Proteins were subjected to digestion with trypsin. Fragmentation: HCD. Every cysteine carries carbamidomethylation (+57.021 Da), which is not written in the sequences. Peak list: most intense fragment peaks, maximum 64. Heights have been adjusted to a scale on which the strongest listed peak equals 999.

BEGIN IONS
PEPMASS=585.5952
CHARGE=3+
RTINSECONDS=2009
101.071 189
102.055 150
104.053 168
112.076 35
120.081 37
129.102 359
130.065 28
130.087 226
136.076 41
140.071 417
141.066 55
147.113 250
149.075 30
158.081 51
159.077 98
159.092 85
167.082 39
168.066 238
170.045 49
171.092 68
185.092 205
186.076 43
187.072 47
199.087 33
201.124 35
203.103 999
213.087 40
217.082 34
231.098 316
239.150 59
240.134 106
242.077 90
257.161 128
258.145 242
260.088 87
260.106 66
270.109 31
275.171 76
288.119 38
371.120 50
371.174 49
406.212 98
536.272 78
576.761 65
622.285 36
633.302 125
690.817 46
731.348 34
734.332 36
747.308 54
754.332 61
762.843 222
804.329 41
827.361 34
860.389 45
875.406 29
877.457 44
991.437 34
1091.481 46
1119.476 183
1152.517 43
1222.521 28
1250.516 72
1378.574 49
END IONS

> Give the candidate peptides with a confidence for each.
TEGSDLCDRVSEMQK
How sure: firm, 99%

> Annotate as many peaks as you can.
203.103	a2
129.102	y1-H2O
231.098	b2
147.113	y1
258.145	y2-NH3
130.087	y1-NH3
762.843	y13^2
101.071	immonium Q
104.053	immonium M
102.055	immonium E
257.161	y2-H2O
633.302	y10^2
159.077	int. EG-CO
406.212	y3
242.077	int. GSD-H2O
260.088	int. GSD
275.171	y2
260.106	int. MQ
576.761	y9^2
754.332	y13-NH3^2
187.072	int. EG
690.817	y11^2
877.457	y7
1152.517	y9
213.087	b2-H2O
288.119	b3
734.332	y12^2
622.285	y5
217.082	int. SE
827.361	y14^2
270.109	b3-H2O

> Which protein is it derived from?
Dolichyl-diphosphooligosaccharide--protein glycosyltransferase subunit 1 (Rpn1, Q91YQ5), residues 540 to 554.

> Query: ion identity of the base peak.
That peak, m/z 203.103, is a2: the first 2 residues (TE), charge 1+, minus CO.

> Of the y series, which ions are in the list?
y1, y2, y3, y5, y7, y9, y10, y11, y12, y13 and y14.

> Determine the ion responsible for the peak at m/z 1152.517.
The ion y9 accounts for m/z 1152.517: the last 9 residues (CDRVSEMQK), charge 1+.